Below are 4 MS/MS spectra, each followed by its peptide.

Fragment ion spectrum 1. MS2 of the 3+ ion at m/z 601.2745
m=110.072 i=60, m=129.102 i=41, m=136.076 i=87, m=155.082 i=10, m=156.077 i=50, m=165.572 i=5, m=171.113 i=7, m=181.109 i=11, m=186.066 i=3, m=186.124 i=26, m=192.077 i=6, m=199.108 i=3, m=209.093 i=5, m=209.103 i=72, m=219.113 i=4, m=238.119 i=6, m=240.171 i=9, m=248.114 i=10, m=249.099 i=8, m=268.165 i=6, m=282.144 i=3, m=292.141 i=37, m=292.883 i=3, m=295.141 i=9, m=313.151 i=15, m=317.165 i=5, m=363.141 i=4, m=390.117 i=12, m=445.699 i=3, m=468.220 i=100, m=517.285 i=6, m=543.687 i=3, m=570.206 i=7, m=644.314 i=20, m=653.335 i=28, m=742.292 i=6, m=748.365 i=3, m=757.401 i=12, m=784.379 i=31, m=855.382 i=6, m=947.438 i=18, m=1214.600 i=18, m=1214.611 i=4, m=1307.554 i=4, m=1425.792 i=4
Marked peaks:
156.077,y1
468.220,y4
653.335,y6
784.379,y7
947.438,y8
1214.600,y11
209.103,b2
390.117,b3
742.292,b7
855.382,b8
748.365,y14-H3PO4++
292.141,b3-H3PO4
570.206,b5-H2O
644.314,b7-H3PO4
757.401,b8-H3PO4
181.109,a2
155.082,internal PG
171.113,internal GI
186.124,internal GK
199.108,internal PT
268.165,internal PGI
295.141,internal PSQ-H2O
313.151,internal PSQ
317.165,internal MGK
110.072,Imm-H
136.076,Imm-Y
Candidate peptides:
#1 AHT(ph)PTPGIYMGKPSQH	99%
Modified residues: phosphorylation on T3
Calculated monoisotopic mass: 1800.8019 Da
Mass error: -0.1 ppm
Order not fixed by the main ion series: A1-H2, P4-T5, P6-G7, G11-K12, P13-Q15

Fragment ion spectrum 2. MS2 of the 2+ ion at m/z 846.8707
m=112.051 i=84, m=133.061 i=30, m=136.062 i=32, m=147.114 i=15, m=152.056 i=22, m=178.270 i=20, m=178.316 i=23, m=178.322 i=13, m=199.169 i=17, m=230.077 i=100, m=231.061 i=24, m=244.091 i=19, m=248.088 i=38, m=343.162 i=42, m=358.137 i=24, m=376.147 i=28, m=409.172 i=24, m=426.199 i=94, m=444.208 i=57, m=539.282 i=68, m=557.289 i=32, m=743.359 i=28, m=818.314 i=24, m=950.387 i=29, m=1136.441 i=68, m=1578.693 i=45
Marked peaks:
133.061,y1
248.088,y2
376.147,y3
1136.441,y9
230.077,b2
343.162,b3
444.208,b4
557.289,b5
231.061,y2-NH3
358.137,y3-H2O
426.199,b4-H2O
539.282,b5-H2O
244.091,internal QD
Candidate peptides:
#1 DNLTLWTSEQEQDN	99%
Modified residues: none
Calculated monoisotopic mass: 1691.7275 Da
Mass error: -0.4 ppm
Order not fixed by the main ion series: D1-N2, W6-E11

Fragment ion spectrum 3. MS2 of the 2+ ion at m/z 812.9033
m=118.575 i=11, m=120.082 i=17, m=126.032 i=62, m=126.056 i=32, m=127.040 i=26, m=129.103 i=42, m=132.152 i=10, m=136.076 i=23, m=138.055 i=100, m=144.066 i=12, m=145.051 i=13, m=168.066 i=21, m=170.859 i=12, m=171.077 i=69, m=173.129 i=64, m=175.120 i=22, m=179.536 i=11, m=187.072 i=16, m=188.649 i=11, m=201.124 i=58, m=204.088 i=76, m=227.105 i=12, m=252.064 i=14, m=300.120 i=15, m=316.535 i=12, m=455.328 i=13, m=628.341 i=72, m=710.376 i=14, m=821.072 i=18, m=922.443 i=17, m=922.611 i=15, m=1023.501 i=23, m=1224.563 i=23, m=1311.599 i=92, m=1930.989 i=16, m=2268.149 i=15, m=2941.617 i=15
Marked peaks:
175.120,y1
628.341,y6
922.443,y8
1023.501,y9
1224.563,y12
1311.599,y13
201.124,b2
173.129,a2
136.076,Imm-Y
Candidate peptides:
#1 TVLSGGSTMYPGIADR	90%
Modified residues: none
Calculated monoisotopic mass: 1623.7927 Da
Mass error: -0.4 ppm
Order not fixed by the main ion series: T1-V2, G5-S7, M9-Y10, P11-D15

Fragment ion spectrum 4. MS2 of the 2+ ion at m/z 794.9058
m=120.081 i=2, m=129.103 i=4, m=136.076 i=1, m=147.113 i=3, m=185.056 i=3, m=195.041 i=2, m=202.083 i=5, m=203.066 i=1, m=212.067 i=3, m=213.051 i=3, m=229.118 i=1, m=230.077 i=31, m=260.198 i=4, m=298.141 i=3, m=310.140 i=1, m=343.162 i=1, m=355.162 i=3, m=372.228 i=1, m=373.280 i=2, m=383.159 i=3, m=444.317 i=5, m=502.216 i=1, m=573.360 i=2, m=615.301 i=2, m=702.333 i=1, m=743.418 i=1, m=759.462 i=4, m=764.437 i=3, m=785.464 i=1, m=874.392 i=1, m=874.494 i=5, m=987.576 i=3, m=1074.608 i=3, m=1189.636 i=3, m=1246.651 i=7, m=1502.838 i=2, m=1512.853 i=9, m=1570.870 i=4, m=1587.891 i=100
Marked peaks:
147.113,y1
260.198,y2
373.280,y3
444.317,y4
573.360,y5
759.462,y7
874.494,y8
987.576,y9
1074.608,y10
1189.636,y11
1246.651,y12
230.077,b2
343.162,b3
129.103,y1-H2O
212.067,b2-H2O
213.051,b2-NH3
383.159,b4-NH3
202.083,a2
Candidate peptides:
#1 DNLGDSLDSVEALIK	99%
Modified residues: none
Calculated monoisotopic mass: 1587.7992 Da
Mass error: -1.3 ppm
Order not fixed by the main ion series: D1-N2, S9-V10

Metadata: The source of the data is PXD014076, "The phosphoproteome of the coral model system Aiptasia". The sample material stems from Exaiptasia diaphana. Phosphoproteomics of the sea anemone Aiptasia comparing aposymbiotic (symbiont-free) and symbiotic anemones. Enzymatic digestion was performed using trypsin. Fragment peaks have been charge-reduced to 1+ wherever their charge could be determined.